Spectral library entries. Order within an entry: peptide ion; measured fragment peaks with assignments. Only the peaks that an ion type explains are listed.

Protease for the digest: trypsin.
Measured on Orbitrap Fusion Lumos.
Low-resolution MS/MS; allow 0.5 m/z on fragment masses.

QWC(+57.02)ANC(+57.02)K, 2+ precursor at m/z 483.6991
peak 100.98 / 5 = a1
peak 129.06 / 33 = y1-H2O
peak 130.07 / 47 = y1-NH3
peak 147.16 / 15 = y1
peak 159.14 / 13 = imm(W)
peak 287.16 / 30 = a2
peak 297.21 / 29 = b2-H2O
peak 307.14 / 77 = y2
peak 404.14 / 17 = y3-NH3
peak 421.18 / 44 = y3
peak 457.16 / 27 = b3-H2O
peak 474.78 / 82 = prec-H2O^2
peak 492.17 / 65 = y4
peak 528.20 / 19 = b4-H2O
peak 634.28 / 7 = y5-H2O
peak 635.18 / 18 = y5-NH3
peak 642.24 / 39 = b5-H2O
peak 643.11 / 4 = b5-H2O M+1
peak 652.23 / 100 = y5
peak 802.19 / 8 = b6-H2O
peak 820.37 / 6 = b6
peak 838.41 / 10 = y6
ID confidence: 99%

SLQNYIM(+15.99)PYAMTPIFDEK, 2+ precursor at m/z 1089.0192
peak 129.02 / 6 = y1-H2O
peak 136.04 / 10 = imm(Y)
peak 147.10 / 6 = y1
peak 173.11 / 29 = a2
peak 201.09 / 22 = b2
peak 276.23 / 23 = y2
peak 312.09 / 11 = b3-NH3
peak 329.23 / 21 = b3
peak 391.15 / 19 = y3
peak 426.21 / 20 = b4-NH3
peak 443.14 / 21 = b4
peak 538.20 / 24 = y4
peak 589.29 / 23 = b5-NH3
peak 606.24 / 41 = b5
peak 651.33 / 9 = y5
peak 656.26 / 10 = y11^2
peak 701.32 / 8 = b6-H2O
peak 730.38 / 9 = y6-H2O
peak 748.33 / 100 = y6
peak 831.33 / 7 = y7-H2O
peak 849.26 / 24 = b7-NH3 or y7
ID confidence: 95%

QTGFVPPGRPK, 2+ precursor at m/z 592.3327
peak 120.08 / 16 = imm(F)
peak 147.12 / 2 = y1
peak 202.19 / 5 = a2
peak 212.08 / 5 = b2-H2O
peak 230.09 / 7 = b2
peak 287.16 / 3 = b3
peak 326.22 / 12 = y6^2
peak 406.15 / 5 = a4
peak 416.21 / 7 = b4-H2O
peak 434.21 / 8 = b4
peak 505.22 / 5 = a5
peak 515.27 / 6 = b5-H2O
peak 528.31 / 3 = y10^2
peak 554.29 / 9 = y5
peak 583.37 / 12 = prec-H2O^2
peak 634.34 / 5 = y6-NH3
peak 651.35 / 100 = y6
peak 652.55 / 2 = y6 M+1
peak 750.44 / 16 = y7
peak 897.47 / 2 = y8
peak 954.45 / 7 = y9
ID confidence: 99%

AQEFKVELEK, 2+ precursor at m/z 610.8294
peak 129.13 / 54 = y1-H2O
peak 147.06 / 53 = y1
peak 183.10 / 59 = b2-NH3
peak 200.12 / 100 = b2
peak 276.16 / 32 = y2
peak 311.27 / 6 = b3-H2O
peak 312.16 / 12 = b3-NH3
peak 329.17 / 40 = b3
peak 389.22 / 28 = y3
peak 446.72 / 7 = y7^2
peak 476.20 / 11 = b4
peak 511.29 / 8 = y8^2
peak 518.22 / 41 = y4
peak 575.32 / 22 = y9^2
peak 599.31 / 13 = y5-H2O
peak 617.35 / 57 = y5
peak 685.32 / 7 = b6-H2O
peak 703.31 / 17 = b6
peak 728.35 / 14 = y6-NH3
peak 745.44 / 36 = y6
peak 832.37 / 16 = b7
peak 875.43 / 11 = y7-NH3
peak 892.45 / 54 = y7
peak 1021.47 / 8 = y8
ID confidence: 99%

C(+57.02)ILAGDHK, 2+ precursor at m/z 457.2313
peak 110.05 / 10 = imm(H)
peak 129.16 / 8 = y1-H2O
peak 133.07 / 8 = a1
peak 147.07 / 4 = y1
peak 246.11 / 100 = a2
peak 266.16 / 10 = y2-H2O
peak 274.14 / 17 = b2
peak 284.16 / 19 = y2
peak 381.28 / 8 = y3-H2O
peak 387.26 / 4 = b3
peak 399.28 / 7 = y3
peak 438.22 / 4 = y4-H2O
peak 439.20 / 8 = y4-NH3
peak 509.34 / 3 = y5-H2O
peak 527.25 / 17 = y5
peak 622.36 / 12 = y6-H2O
peak 640.29 / 39 = y6
ID confidence: 98%